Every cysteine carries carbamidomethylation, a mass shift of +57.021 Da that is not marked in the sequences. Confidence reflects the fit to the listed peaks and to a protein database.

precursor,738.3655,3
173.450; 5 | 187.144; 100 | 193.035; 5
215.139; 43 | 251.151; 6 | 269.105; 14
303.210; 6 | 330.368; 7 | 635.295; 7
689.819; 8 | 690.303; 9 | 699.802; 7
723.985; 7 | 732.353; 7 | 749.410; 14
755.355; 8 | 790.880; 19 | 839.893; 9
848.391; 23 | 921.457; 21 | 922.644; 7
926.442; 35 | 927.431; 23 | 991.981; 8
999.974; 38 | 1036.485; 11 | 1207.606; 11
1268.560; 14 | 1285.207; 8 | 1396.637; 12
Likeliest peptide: TLFGVDAIQTMDGDAHTHRK (prob. 0.99)
Molecular formula: C94H149N29O31S; Calculated monoisotopic mass: 2212.0695 Da; Intensity explained: 76%; Bonds covered: 11 of 19; Protein's organism: Bacillus atrophaeus; Measured neutral mass: 2212.075 Da; Residues the ladder does not order: T1-L2, G4-V5, T10-M11, G13-D14, A15-H18, R19-K20
Ion assignments: {"a2+": 187.14, "b2+": 215.14, "y2+": 303.21, "y12-H2O++": 689.82, "y12-NH3++": 690.30, "prec-H2O+++": 732.35, "y6+": 749.41, "y13++": 755.36, "y14++": 790.88, "y15-NH3++": 839.89, "y15++": 848.39, "y8+": 921.46, "y17++": 926.44, "y18++": 999.97, "y9+": 1036.49, "y11+": 1268.56, "y12+": 1396.64}

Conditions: The sample was obtained from Bacillus atrophaeus ATCC 9372. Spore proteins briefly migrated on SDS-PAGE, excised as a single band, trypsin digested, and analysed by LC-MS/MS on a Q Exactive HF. Sample details: strain: ATCC 9372; material: spores; extract: SDS-PAGE single band, trypsin digest. Cleaved with trypsin. Which instrument? Q Exactive HF.